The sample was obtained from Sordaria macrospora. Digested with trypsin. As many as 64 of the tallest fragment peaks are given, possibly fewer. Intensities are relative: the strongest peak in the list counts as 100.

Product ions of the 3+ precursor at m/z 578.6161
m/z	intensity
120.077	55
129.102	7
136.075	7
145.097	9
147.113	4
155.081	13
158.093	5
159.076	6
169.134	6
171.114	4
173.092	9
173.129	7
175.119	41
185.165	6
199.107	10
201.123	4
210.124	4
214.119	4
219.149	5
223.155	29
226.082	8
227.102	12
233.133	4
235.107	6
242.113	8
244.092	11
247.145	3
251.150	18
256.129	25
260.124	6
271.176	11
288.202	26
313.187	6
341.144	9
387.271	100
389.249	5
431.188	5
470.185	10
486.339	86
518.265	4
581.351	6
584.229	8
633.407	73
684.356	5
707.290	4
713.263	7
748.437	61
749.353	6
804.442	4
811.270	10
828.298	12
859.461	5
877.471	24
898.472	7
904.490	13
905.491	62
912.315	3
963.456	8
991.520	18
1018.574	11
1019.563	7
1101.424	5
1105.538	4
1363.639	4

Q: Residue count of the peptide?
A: It has 15 residues.

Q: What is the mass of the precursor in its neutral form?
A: The calculation (m/z − 1.00728) × 3 returns 1732.826 Da.

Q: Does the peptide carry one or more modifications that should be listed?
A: No reportable modification.

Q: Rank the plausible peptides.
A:
* ATTPENENEDFVVLR | 0.99

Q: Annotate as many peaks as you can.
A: y1 at 175.119, y2 at 288.202, y3 at 387.271, y4 at 486.339, y5 at 633.407, y6 at 748.437, y7 at 877.471, y8 at 991.520, y11 at 1363.639, b2 at 173.092, b10 at 1101.424, y1-NH3 at 158.093, y2-NH3 at 271.176, y7-H2O at 859.461, b2-H2O at 155.081, b3-H2O at 256.129, a2 at 145.097, internal TP-CO at 171.114, internal TP at 199.107, internal FV-CO at 219.149, internal EN-H2O at 226.082, internal PE at 227.102, internal EN at 244.092, internal FV at 247.145, internal PEN at 341.144, internal PENE at 470.185, internal PENEN at 584.229

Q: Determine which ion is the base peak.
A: Identity of m/z 387.271: y3 - the last 3 residues (VLR), charge 1+.

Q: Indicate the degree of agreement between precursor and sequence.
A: Theoretical m/z 578.6162; mass error -0.2 ppm.

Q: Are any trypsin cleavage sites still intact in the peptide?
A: Missed cleavages: none.